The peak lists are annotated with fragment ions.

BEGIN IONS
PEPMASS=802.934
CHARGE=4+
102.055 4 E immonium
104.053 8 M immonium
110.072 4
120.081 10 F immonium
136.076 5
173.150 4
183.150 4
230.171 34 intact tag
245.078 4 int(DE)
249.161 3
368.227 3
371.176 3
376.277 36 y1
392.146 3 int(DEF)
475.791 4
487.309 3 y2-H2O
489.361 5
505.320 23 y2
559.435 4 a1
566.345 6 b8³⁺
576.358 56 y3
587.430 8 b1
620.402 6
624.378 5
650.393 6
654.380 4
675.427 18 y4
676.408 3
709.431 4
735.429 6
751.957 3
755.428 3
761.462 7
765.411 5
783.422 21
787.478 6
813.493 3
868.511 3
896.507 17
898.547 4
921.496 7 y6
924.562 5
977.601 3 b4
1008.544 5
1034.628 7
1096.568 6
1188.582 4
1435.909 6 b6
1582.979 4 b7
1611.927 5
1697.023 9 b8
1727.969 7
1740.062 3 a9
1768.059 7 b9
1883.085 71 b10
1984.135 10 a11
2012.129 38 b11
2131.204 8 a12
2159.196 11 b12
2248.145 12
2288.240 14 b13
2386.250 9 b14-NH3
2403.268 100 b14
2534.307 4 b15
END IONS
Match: (tmt)-K(tmt)WGFTK(tmt)FNADEFEDMVAEK(tmt)
ID confidence: secure
Formula: C137[13C]16H230N28[15N]4O40S
Theoretical neutral mass: 3207.7086 Da
Intensity explained: 73%
Bond coverage: 15 of 18
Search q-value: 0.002
From protein: Large ribosomal subunit protein uL16 (RPL10, P27635)
Protein positions: 170-188
Taxon: Homo sapiens
Measured neutral mass: 3207.707 Da
Residues whose order the peaks leave open: W2-F4, T5-K6

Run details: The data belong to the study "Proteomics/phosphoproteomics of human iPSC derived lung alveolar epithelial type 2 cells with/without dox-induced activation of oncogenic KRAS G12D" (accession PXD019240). The sample analysed here came from Homo sapiens. The protease used was trypsin. Spectra from Q Exactive HF-X. Processing: isotope clusters collapsed and converted to charge 1; other peaks left as measured.